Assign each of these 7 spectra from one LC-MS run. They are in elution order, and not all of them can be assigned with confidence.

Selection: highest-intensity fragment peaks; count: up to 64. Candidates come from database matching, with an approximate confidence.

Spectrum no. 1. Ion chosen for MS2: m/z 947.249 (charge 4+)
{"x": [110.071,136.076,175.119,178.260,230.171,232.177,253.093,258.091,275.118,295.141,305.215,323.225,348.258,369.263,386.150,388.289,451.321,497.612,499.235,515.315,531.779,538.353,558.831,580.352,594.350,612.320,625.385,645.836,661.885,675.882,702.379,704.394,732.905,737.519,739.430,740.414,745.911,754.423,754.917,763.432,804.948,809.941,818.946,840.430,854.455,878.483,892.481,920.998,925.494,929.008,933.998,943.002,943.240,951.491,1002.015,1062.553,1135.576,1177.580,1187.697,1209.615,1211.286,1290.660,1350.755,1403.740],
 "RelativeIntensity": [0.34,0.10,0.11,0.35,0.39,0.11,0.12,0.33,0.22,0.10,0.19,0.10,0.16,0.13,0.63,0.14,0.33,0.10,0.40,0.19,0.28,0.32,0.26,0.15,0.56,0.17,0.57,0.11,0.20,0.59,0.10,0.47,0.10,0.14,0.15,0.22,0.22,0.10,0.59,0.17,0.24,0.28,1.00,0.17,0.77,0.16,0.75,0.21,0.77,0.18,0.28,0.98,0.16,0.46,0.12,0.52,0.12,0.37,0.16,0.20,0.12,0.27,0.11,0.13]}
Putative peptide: [+304.2071]-K[+304.2071]YESAYGTQFTPC[+57.0215]QLLLDHANN[+0.9840]SSK[+304.2071], 70% / [+304.2071]-K[+304.2071]YESAYGTQFTPC[+57.0215]QLLLDHAN[+0.9840]NSSK[+304.2071], 25%
Positional isomers that this scan does not fully resolve.
Peak annotations (first sequence):
m/z 110.071: immonium H
m/z 136.076: immonium Y
m/z 253.093: DH internal
m/z 258.091: PC[+57.0215] internal
m/z 305.215: intact tag
m/z 369.263: b1 2+
m/z 386.150: PC[+57.0215]Q internal
m/z 451.321: y1
m/z 499.235: PC[+57.0215]QL internal
m/z 515.315: b3 2+
m/z 531.779: y7 2+
m/z 538.353: y2
m/z 558.831: b4 2+
m/z 594.350: b5 2+
m/z 612.320: PC[+57.0215]QLL internal
m/z 625.385: y3
m/z 645.836: y9 2+
m/z 675.882: b6 2+
m/z 702.379: y10 2+
m/z 704.394: b7 2+
m/z 737.519: b1
m/z 740.414: y4
m/z 745.911: b8-H2O 2+
m/z 754.917: b8 2+
m/z 809.941: b9-H2O 2+
m/z 818.946: b9 2+
m/z 854.455: y5
m/z 892.481: b10 2+
m/z 925.494: y6
m/z 933.998: b11-H2O 2+
m/z 943.002: b11 2+
m/z 951.491: y14 2+
m/z 1002.015: y15 2+
m/z 1062.553: y7
m/z 1135.576: b14 2+
m/z 1177.580: y8
m/z 1187.697: b5
m/z 1209.615: y19-H2O 2+
m/z 1290.660: y9
m/z 1350.755: b6
m/z 1403.740: y10

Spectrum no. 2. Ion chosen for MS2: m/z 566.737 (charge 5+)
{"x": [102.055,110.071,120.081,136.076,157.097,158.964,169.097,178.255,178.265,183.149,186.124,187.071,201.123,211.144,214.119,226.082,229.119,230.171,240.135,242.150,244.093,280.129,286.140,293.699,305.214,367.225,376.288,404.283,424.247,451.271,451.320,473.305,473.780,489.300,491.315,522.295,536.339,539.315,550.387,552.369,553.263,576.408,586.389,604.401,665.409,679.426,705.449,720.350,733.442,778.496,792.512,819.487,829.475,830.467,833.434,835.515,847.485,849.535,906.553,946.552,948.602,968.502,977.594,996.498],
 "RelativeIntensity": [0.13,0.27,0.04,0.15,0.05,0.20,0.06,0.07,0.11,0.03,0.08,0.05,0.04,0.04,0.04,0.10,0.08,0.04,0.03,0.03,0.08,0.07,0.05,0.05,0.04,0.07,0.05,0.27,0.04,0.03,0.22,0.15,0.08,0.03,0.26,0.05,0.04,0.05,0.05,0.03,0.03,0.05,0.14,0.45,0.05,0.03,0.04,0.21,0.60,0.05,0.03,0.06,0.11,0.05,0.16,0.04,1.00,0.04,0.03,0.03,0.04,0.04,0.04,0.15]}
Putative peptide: GVAGALRPLLQGAVPAASEPPVLDVK[+304.2071], 90%
Peak annotations:
m/z 102.055: immonium E
m/z 157.097: b2
m/z 305.214: intact tag
m/z 451.271: b6-H2O
m/z 451.320: y1
m/z 536.339: y7 2+
m/z 550.387: y2
m/z 665.409: y3
m/z 778.496: y4
m/z 835.515: b9
m/z 948.602: b10

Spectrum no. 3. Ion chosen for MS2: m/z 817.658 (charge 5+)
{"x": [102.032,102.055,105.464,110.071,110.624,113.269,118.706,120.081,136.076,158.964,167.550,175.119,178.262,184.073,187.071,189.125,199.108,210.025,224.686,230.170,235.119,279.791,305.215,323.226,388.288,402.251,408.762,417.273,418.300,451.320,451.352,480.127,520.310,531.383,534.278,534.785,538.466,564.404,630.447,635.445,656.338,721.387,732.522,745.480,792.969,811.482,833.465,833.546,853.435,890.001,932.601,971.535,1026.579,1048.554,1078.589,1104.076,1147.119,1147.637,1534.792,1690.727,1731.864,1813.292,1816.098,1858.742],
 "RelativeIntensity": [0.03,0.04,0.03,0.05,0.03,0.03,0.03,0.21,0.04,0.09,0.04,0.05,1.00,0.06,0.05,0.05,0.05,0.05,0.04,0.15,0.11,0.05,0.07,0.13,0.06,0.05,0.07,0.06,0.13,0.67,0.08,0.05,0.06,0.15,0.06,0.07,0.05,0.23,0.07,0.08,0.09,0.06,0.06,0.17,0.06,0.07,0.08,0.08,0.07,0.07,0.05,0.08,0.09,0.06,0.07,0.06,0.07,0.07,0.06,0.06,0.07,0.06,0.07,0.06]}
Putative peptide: [+304.2071]-IIVDAQEATSVPHIYAIGDVAEGRPELTPTAIK[+304.2071] via the M+1 peak, 90%
Peak annotations:
m/z 102.055: immonium E
m/z 110.071: immonium H
m/z 136.076: immonium Y
m/z 305.215: intact tag
m/z 408.762: y5-NH3 2+
m/z 417.273: y5 2+
m/z 418.300: b1
m/z 451.320: y1
m/z 531.383: b2
m/z 564.404: y2
m/z 630.447: b3
m/z 635.445: y3
m/z 745.480: b4
m/z 833.465: b13 2+
m/z 833.546: y5
m/z 890.001: b14 2+
m/z 971.535: b15 2+

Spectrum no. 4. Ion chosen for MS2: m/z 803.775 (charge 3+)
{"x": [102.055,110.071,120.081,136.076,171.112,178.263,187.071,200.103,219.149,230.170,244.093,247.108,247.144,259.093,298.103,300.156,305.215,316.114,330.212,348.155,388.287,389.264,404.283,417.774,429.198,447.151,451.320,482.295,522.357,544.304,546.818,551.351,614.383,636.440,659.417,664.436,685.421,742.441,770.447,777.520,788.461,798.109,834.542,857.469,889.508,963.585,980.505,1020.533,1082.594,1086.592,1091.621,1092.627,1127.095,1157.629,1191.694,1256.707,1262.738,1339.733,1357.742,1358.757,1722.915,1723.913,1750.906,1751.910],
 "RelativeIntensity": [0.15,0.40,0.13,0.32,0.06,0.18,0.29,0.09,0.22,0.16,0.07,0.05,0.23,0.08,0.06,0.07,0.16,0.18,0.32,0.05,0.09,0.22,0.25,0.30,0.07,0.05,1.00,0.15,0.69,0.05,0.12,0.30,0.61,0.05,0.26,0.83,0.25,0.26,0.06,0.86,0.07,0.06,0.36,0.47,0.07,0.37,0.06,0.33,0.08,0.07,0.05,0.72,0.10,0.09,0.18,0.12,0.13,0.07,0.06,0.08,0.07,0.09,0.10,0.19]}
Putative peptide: VFLENVIRDAVTYTEHAK[+304.2071], 99%
Peak annotations:
m/z 102.055: immonium E
m/z 110.071: immonium H
m/z 120.081: immonium F
m/z 136.076: immonium Y
m/z 219.149: a2
m/z 247.144: b2
m/z 305.215: intact tag
m/z 330.212: y3 2+
m/z 451.320: y1
m/z 522.357: y2
m/z 659.417: y3
m/z 770.447: y4-H2O
m/z 788.461: y4
m/z 889.508: y5
m/z 1086.592: b9
m/z 1157.629: b10
m/z 1256.707: b11
m/z 1339.733: b12-H2O
m/z 1357.742: b12
m/z 1358.757: b12 13C
m/z 1722.915: a15
m/z 1723.913: a15 13C
m/z 1750.906: b15
m/z 1751.910: b15 13C

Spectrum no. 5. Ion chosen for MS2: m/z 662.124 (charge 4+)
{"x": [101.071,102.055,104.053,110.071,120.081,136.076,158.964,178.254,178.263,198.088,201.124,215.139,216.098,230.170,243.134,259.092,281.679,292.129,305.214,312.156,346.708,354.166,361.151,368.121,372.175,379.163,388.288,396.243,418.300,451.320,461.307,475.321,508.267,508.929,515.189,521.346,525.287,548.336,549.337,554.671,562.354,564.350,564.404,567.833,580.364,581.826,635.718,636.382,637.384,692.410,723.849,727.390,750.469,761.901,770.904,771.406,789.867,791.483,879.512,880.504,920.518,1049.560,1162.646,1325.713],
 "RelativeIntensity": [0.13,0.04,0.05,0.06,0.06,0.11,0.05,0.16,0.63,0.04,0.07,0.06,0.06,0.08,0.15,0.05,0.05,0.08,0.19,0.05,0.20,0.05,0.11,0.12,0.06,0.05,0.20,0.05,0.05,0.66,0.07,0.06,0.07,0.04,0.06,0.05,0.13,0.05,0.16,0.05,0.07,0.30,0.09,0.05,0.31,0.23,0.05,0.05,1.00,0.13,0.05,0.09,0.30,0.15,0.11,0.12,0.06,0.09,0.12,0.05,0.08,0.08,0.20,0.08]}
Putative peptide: MK[+304.2071]QVEELYQSLLELGEK[+304.2071], 99%
Peak annotations:
m/z 101.071: immonium Q
m/z 102.055: immonium E
m/z 104.053: immonium M
m/z 136.076: immonium Y
m/z 198.088: QS-H2O internal
m/z 201.124: SL internal
m/z 215.139: EL-CO internal
m/z 216.098: QS internal
m/z 243.134: EL internal
m/z 259.092: EE internal
m/z 281.679: y2-H2O 2+
m/z 292.129: YQ internal
m/z 305.214: intact tag
m/z 346.708: b3 2+
m/z 354.166: EEL-H2O internal
m/z 361.151: YQS-H2O internal
m/z 372.175: EEL internal
m/z 379.163: YQS internal
m/z 396.243: b4 2+
m/z 451.320: y1
m/z 525.287: b6 2+
m/z 562.354: y2-H2O
m/z 564.350: b2
m/z 580.364: y2
m/z 581.826: b7 2+
m/z 637.384: y3
m/z 692.410: b3
m/z 727.390: b9 2+
m/z 750.469: y4
m/z 761.901: b10-H2O 2+
m/z 770.904: b10 2+
m/z 771.406: b10 2+ 13C
m/z 791.483: b4
m/z 879.512: y5
m/z 920.518: b5
m/z 1049.560: b6
m/z 1162.646: b7
m/z 1325.713: b8

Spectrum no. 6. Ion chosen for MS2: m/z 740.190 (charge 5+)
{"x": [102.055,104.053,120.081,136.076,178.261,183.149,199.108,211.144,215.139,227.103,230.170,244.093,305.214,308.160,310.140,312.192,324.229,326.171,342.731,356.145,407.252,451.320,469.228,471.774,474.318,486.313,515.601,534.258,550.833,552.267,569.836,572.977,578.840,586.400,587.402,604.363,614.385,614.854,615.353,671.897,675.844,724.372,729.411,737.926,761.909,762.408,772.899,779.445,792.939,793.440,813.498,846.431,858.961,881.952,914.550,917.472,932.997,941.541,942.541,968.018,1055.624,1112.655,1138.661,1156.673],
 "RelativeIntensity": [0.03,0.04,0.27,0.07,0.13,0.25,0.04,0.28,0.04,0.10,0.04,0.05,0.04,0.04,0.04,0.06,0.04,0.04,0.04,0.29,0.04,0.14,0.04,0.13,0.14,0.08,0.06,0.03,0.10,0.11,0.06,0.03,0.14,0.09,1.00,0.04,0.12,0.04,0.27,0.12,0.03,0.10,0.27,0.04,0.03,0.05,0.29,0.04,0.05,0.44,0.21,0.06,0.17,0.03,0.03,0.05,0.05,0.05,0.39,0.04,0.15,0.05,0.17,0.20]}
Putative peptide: [+304.2071]-FSK[+304.2071]EEIDQMFAAFPPDVTGNLDYK[+304.2071] plus a sodium ion in place of a proton (+21.982 Da), site not determined, 90%
Peak annotations:
m/z 102.055: immonium E
m/z 104.053: immonium M
m/z 120.081: immonium F
m/z 136.076: immonium Y
m/z 305.214: intact tag
m/z 451.320: y1
m/z 486.313: b3 2+
m/z 550.833: b4 2+
m/z 614.385: y2
m/z 615.353: b5 2+
m/z 671.897: b6 2+
m/z 675.844: y9 2+
m/z 724.372: y10 2+
m/z 729.411: y3
m/z 772.899: y11 2+
m/z 793.440: b8 2+
m/z 846.431: y12 2+
m/z 858.961: b9 2+
m/z 881.952: y13 2+
m/z 917.472: y14 2+
m/z 968.018: b11 2+

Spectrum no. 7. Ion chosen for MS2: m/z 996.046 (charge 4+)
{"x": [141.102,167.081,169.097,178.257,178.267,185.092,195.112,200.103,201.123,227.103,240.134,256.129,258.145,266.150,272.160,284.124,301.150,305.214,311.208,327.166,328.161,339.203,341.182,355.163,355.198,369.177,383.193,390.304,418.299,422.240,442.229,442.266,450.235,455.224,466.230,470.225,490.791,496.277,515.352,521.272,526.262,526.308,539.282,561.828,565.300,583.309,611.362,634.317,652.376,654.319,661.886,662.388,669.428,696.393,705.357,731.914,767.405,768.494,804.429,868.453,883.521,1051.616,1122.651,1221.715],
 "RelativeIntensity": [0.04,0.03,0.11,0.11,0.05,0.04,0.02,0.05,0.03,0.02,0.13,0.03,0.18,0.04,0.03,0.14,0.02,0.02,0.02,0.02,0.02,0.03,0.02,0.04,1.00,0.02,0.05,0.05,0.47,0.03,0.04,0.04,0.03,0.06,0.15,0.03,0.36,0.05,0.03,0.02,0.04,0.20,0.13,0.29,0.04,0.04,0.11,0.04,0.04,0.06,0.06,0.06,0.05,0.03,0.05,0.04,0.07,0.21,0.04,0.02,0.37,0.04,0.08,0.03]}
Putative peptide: [+304.2071]-LPPGVDPAAVTSALSPEGVLSIQATPASAQAQLPSPPAA, 90%
Peak annotations:
m/z 141.102: PA-CO internal
m/z 167.081: SP-H2O internal
m/z 169.097: PA internal
m/z 185.092: SP internal
m/z 195.112: PP internal
m/z 200.103: QA internal
m/z 201.123: VT internal
m/z 227.103: PE internal
m/z 240.134: y3-H2O
m/z 256.129: PAS internal
m/z 258.145: y3
m/z 266.150: PPA internal
m/z 272.160: AVT internal
m/z 284.124: DPA internal
m/z 301.150: QAT internal
m/z 305.214: intact tag
m/z 327.166: PASA internal
m/z 328.161: QAQ internal
m/z 339.203: QLP internal
m/z 341.182: ATPA internal
m/z 355.163: DPAA internal
m/z 355.198: y4
m/z 369.177: PGVD internal
m/z 383.193: VDPA internal
m/z 390.304: a1
m/z 418.299: b1
m/z 442.229: y5
m/z 442.266: LSIQ internal
m/z 450.235: PSPPA internal
m/z 455.224: PASAQ internal
m/z 466.230: PPGVD internal
m/z 496.277: PEGVL internal
m/z 515.352: b2
m/z 521.272: y6-H2O
m/z 526.262: PASAQA internal
m/z 539.282: y6
m/z 583.309: PEGVLS internal
m/z 669.428: b4
m/z 768.494: b5
m/z 883.521: b6
m/z 1051.616: b8
m/z 1122.651: b9
m/z 1221.715: b10

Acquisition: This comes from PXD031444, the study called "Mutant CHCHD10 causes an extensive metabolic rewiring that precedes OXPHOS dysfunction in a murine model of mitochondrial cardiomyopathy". Sample: Mus musculus. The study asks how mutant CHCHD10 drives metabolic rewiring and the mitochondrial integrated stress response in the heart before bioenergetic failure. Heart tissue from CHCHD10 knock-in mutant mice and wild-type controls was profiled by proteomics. Sample details: material: heart. Digestion was done with trypsin. Instrument used: Orbitrap Fusion Lumos. Fragmentation used: HCD.